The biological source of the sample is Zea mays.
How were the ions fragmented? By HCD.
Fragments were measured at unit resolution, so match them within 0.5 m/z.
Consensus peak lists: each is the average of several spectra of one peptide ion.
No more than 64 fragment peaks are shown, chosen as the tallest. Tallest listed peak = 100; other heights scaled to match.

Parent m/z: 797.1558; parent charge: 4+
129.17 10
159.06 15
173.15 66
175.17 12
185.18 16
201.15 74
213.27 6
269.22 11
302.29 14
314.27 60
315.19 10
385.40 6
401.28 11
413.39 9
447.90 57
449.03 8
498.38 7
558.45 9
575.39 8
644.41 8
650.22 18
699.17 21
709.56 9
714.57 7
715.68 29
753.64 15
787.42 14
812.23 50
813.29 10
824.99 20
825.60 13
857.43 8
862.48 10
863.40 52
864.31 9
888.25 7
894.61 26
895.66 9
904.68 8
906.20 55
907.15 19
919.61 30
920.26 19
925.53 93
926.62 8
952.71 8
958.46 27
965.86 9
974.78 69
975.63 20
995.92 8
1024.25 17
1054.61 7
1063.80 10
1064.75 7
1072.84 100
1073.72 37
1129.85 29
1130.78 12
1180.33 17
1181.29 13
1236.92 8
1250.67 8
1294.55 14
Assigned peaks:
| m/z | ion |
|---|---|
| 159.06 | immonium W |
| 173.15 | a2 |
| 175.17 | y1 |
| 201.15 | b2 |
| 314.27 | b3 |
| 385.40 | a4 |
| 413.39 | b4 |
| 447.90 | y7^2+ |
| 558.45 | y4-NH3 |
| 575.39 | y4 |
| 650.22 | y18^3+ |
| 699.17 | y13^2+ |
| 715.68 | y20^3+ |
| 753.64 | y21^3+ |
| 787.42 | y22^3+ |
| 812.23 | y15^2+ |
| 824.99 | y23^3+ |
| 862.48 | y16^2+ |
| 863.40 | y24^3+ |
| 894.61 | y7 |
| 906.20 | y17^2+ |
| 925.53 | y25^3+ |
| 958.46 | y26^3+ or b18-H2O^2+ |
| 974.78 | y18^2+ |
| 995.92 | y27^3+ |
| 1024.25 | y19^2+ |
| 1072.84 | y20^2+ |
| 1129.85 | y21^2+ |
| 1180.33 | y22^2+ |
| 1236.92 | y23^2+ |
| 1294.55 | y24^2+ |
Top hit: SLLVWDLTNPVHSTPESGATADYGVPFRR, 0.99
Chemical formula: C143H217N39O44
Theoretical neutral mass: 3184.5942 Da
Order not shown by the fragments: S1-L2, P15-E16, S17-D22, Y23-V25, P26-R28